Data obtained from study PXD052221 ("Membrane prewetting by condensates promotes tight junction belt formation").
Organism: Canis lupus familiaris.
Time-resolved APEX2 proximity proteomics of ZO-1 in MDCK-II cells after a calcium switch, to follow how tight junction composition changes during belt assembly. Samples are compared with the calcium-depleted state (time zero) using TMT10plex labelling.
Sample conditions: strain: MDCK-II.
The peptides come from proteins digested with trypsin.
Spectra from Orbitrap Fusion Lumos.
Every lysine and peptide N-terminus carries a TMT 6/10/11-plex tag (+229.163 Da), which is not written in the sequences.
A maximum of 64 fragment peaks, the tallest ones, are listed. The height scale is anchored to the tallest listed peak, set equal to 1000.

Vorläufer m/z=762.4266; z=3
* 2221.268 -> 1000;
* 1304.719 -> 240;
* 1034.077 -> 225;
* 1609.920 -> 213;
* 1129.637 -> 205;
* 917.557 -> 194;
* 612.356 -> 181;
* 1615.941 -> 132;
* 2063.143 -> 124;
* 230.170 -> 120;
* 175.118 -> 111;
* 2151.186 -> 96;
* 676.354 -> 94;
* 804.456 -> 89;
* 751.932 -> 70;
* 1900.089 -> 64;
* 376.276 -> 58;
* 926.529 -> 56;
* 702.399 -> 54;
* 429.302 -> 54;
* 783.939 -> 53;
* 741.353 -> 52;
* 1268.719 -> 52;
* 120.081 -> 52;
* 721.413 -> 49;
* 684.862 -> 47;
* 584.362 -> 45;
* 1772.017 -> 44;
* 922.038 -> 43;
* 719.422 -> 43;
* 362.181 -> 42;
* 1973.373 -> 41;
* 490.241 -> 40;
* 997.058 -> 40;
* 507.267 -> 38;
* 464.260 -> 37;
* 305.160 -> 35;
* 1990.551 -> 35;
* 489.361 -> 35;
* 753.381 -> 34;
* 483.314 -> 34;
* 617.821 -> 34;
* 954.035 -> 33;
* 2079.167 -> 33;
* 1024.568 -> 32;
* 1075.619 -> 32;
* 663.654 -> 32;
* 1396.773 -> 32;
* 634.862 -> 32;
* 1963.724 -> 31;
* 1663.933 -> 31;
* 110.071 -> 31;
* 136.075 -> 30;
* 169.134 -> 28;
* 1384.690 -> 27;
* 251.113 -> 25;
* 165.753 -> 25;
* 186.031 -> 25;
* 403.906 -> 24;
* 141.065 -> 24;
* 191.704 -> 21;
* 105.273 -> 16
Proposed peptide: GM(ox)LEPVQRPDVVLVGAGFR (high, 90%)
Mods: oxidation on M2
Formula: C99[13C]4H170N27[15N]O28S
Theoretical neutral mass: 2284.2565 Da
Backbone bonds with an ion: 8 of 18
Measured neutral mass: 2284.258 Da
Residues the ladder does not order: G1-M2, L3-E4, P5-R8, P9-D10, L13-V14, G15-A16, G17-F18
Ion assignments: 120.081 immonium F, 175.118 y1, 230.170 cleaved tag, 305.160 y2-NH3, 362.181 y3-NH3, 483.314 b3-CH4SO, 490.241 y5-NH3, 507.267 y5, 612.356 b4-CH4SO, 634.862 y12-NH3 2+, 676.354 b4, 684.862 b10 2+, 702.399 y7-NH3, 719.422 y7, 917.557 y9, 926.529 y17 2+, 954.035 b16 2+, 1129.637 y11, 1268.719 y12-NH3, 1304.719 b10-CH4SO, 1396.773 y13-NH3, 1609.920 y15, 1615.941 b13-CH4SO, 1772.017 b15-CH4SO, 1900.089 b17-CH4SO